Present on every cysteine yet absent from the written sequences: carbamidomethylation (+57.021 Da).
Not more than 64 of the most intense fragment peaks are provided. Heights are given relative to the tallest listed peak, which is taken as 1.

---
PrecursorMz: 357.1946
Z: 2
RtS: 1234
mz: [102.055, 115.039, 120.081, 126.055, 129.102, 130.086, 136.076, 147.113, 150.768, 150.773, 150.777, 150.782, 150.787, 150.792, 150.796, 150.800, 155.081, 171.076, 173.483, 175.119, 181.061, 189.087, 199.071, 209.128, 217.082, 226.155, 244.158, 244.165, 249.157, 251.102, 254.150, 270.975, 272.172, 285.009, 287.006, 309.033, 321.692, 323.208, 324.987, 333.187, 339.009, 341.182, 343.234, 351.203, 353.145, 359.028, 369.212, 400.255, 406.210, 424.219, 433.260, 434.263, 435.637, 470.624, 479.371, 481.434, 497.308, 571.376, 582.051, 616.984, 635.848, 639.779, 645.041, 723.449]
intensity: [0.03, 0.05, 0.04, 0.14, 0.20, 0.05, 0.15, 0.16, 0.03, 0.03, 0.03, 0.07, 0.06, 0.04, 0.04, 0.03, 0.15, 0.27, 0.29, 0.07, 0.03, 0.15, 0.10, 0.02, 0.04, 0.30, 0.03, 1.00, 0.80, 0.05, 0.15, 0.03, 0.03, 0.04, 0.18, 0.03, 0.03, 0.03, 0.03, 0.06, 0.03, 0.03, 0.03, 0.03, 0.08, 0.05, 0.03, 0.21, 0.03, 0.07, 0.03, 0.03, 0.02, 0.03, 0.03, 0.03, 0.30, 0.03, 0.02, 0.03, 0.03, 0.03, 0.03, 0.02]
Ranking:
1. ESPGVPK (confidence 0.98)
Mods: none; Calculated mass: 712.3756 Da; Error: -1.3 ppm; Share of listed intensity explained: 61%; Cleavages seen: 5 of 6; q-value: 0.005; Protein match: Biotin carboxylase (CHLRE_08g359350v5, A0A2K3DGE7); Species: Chlamydomonas reinhardtii; Order not fixed by the main ion series: E1-S2
What each peak is:
a1	102.055
y1-H2O	129.102
y1-NH3	130.086
y1	147.113
int. PG	155.081
a2	189.087
b2-H2O	199.071
b2	217.082
y2-H2O	226.155
y2	244.165
y5 2+	249.157
int. PGV	254.150
int. SPGV	341.182
y3	343.234
int. PGVP	351.203
b4-H2O	353.145
y4	400.255
y5	497.308

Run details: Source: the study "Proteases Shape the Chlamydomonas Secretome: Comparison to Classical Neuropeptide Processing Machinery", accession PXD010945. This one is from Chlamydomonas reinhardtii. Soluble secretome of mating Chlamydomonas reinhardtii gametes (plus and minus mixed) was analysed to find proteases and cleaved extracellular matrix proteins such as pherophorins. Proteins were fractionated by SDS-PAGE gel slices and identified by LC-MS/MS. Runs are replicate secretome preparations without a comparison between conditions. The sample: material: soluble secretome of mating gametes; extract: SDS-PAGE gel slice, tryptic digest. Peptides were generated by digestion with trypsin. Instrument = Orbitrap Fusion; fragmentation = HCD.